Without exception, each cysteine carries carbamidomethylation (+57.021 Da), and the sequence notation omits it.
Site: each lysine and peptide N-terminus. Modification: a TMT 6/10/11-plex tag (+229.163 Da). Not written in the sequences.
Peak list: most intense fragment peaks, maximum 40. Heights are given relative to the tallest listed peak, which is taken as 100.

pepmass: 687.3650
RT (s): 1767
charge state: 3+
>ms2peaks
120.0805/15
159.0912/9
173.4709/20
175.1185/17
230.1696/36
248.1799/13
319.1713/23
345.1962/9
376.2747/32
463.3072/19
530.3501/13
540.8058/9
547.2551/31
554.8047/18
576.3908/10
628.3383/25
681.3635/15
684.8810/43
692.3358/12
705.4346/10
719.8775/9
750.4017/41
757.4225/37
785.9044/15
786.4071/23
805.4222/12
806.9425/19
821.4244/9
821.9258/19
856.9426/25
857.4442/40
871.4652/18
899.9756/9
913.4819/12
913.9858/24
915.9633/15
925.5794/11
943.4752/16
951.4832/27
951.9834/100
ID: DSDKGFFLMIEGSR
Confidence: 0.99
Modified residues: only the fixed ones; Molecular formula: C86[13C]8H148N20[15N]2O27S; Theoretical neutral mass: 2059.0814 Da; Precursor mass error: -4.0 ppm; From protein: Alkaline phosphatase (CTHT_0027060, G0S6W0); Residues: 889-902; Species: Chaetomium thermophilum
Peak identities: imm(F) at 120.0805; y1 at 175.1185; intact tag at 230.1696; y3 at 319.1713; b1 at 345.1962; b3 at 547.2551; b6²⁺ at 554.8047; b7²⁺ at 628.3383; precursor-H2O³⁺ at 681.3635; b8²⁺ at 684.8810; y6 at 692.3358; b9²⁺ at 750.4017; y11²⁺ at 757.4225; y7 at 805.4222; b10²⁺ at 806.9425; b11²⁺ at 871.4652; b12²⁺ at 899.9756

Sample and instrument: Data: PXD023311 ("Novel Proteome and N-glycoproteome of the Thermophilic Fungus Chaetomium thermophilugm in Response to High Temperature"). The analysed material came from Thermochaetoides thermophila. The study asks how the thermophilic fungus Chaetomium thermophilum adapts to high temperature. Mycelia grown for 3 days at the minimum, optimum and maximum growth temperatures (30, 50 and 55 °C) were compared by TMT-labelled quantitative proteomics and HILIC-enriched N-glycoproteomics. Sample details: strain: CGMCC 3.17990; material: mycelium; medium: CCM medium; time: 3 days growth; temperature: 30, 50 and 55 °C mixed in one TMT set; fraction: 6. Digestion protease: trypsin. The mass spectrometer used was Q Exactive Plus, with HCD as the fragmentation method.